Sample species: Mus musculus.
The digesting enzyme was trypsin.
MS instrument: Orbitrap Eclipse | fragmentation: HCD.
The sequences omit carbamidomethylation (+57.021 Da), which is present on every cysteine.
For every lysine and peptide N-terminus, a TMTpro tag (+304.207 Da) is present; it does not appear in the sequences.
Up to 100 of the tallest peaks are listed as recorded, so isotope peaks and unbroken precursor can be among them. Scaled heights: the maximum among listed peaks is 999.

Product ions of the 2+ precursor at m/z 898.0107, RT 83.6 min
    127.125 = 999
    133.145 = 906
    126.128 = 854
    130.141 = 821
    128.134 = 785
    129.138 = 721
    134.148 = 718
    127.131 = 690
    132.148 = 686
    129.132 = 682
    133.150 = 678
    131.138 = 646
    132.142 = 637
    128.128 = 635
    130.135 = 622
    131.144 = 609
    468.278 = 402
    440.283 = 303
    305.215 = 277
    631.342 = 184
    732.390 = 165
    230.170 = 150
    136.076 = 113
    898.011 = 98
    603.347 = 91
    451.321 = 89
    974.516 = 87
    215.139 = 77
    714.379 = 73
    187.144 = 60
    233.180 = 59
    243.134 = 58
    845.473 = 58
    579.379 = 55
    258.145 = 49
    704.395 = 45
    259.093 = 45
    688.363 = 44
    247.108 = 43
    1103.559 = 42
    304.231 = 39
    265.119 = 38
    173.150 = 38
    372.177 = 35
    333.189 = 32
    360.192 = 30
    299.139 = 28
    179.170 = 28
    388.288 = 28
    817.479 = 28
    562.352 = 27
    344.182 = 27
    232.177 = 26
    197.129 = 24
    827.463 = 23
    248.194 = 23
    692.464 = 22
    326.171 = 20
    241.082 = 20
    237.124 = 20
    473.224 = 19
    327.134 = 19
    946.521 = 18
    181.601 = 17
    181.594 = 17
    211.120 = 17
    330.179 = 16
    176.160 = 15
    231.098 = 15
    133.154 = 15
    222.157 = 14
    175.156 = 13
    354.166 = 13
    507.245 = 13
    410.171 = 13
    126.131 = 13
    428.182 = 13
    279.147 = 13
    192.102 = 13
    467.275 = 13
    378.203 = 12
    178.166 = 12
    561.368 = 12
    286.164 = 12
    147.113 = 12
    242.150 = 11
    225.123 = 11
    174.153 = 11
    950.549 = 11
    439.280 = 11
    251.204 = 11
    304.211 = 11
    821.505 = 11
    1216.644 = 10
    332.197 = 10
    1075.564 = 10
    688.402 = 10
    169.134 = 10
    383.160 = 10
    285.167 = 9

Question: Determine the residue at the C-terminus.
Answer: Lysine, i.e. K.

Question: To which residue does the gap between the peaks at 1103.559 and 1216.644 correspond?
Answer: The residue mass of leucine or isoleucine (L/I) is 113.084, which matches the gap of 113.085.

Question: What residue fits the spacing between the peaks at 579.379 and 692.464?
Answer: The difference is 113.085, which corresponds to leucine or isoleucine (L/I), residue mass 113.084.

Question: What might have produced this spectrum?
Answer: YYTLEEIQK - 99%

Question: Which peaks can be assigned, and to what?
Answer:
- 451.32: y1
- 579.38: y2
- 692.46: y3
- 821.51: y4
- 950.55: y5
- 468.28: b1
- 631.34: b2
- 732.39: b3
- 845.47: b4
- 974.52: b5
- 1103.56: b6
- 1216.64: b7
- 561.37: y2-18
- 562.35: y2-17
- 714.38: b3-18
- 827.46: b4-18
- 440.28: a1
- 603.35: a2
- 704.40: a3
- 817.48: a4
- 946.52: a5
- 1075.56: a6
- 898.01: parent^2+
- 187.14: internal TL-28
- 197.13: internal TL-18
- 215.14: internal TL
- 225.12: internal LE-18
- 231.10: internal EE-28
- 237.12: internal YT-28
- 241.08: internal EE-18
- 242.15: internal IQ
- 243.13: internal LE
- 247.11: internal YT-18
- 259.09: internal EE
- 265.12: internal YT
- 326.17: internal TLE-18
- 344.18: internal TLE
- 354.17: internal LEE-18
- 360.19: internal YTL-18
- 372.18: internal LEE
- 378.20: internal YTL
- 473.22: internal TLEE
- 507.25: internal YTLE
- 136.08: immonium Y
- 305.22: tag ion
- 126.13: reporter ion
- 126.13: reporter ion
- 127.13: reporter ion
- 127.13: reporter ion
- 128.13: reporter ion
- 128.13: reporter ion
- 129.13: reporter ion
- 129.14: reporter ion
- 130.14: reporter ion
- 130.14: reporter ion
- 131.14: reporter ion
- 131.14: reporter ion
- 132.14: reporter ion
- 132.15: reporter ion
- 133.15: reporter ion
- 133.15: reporter ion
- 133.15: reporter ion
- 134.15: reporter ion

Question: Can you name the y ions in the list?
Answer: y1, y2, y3, y4 and y5.

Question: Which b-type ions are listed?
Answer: b1, b2, b3, b4, b5, b6 and b7.

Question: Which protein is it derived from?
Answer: Cytochrome b5 (Cyb5a, P56395), residues 11 to 19.